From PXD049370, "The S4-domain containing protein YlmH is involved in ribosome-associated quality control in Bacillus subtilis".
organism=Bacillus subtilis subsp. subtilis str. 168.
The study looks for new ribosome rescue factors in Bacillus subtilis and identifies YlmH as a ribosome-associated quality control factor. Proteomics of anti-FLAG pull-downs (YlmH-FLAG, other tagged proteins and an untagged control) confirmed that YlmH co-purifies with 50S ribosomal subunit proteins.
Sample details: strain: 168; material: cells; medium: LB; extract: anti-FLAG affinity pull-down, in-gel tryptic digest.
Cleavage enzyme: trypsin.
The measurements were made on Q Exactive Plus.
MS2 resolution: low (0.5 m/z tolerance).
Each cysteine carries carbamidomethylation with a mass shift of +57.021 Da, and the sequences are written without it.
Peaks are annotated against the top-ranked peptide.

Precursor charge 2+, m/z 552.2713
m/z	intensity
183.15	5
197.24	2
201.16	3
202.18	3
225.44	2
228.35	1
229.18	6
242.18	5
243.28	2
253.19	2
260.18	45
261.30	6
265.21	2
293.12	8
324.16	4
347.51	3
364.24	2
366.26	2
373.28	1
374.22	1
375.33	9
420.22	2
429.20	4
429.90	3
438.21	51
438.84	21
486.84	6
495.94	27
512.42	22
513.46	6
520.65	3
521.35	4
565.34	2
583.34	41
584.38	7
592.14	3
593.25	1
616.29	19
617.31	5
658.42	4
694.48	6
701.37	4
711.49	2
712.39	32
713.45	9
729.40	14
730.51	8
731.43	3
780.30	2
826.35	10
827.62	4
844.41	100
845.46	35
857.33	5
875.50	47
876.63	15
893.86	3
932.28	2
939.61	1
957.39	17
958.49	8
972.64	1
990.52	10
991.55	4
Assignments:
201.16,a2
229.18,b2
242.18,y2-H2O
260.18,y2
364.24,a3
375.33,y3
438.21,y7++
495.94,y8++
512.42,y4
513.46,y4 M+1
521.35,b4
565.34,y5-H2O
583.34,y5
584.38,y5 M+1
694.48,y6-H2O
701.37,a6
711.49,b6-H2O
712.39,y6
713.45,y6 M+1
729.40,b6
730.51,b6 M+1
826.35,b7-H2O
844.41,b7
845.46,b7 M+1
875.50,y7
876.63,y7 M+1
957.39,b8
958.49,b8 M+1
990.52,y8
991.55,y8 M+1
Match: LDYEAHDIK (firm, 99%)
Mods: none
Theoretical neutral mass: 1102.5295 Da
Explained intensity: 80%
Backbone bonds with an ion: 8 of 8
Protein: Putative ribosomal RNA large subunit methyltransferase YwbD (ywbD, P39587)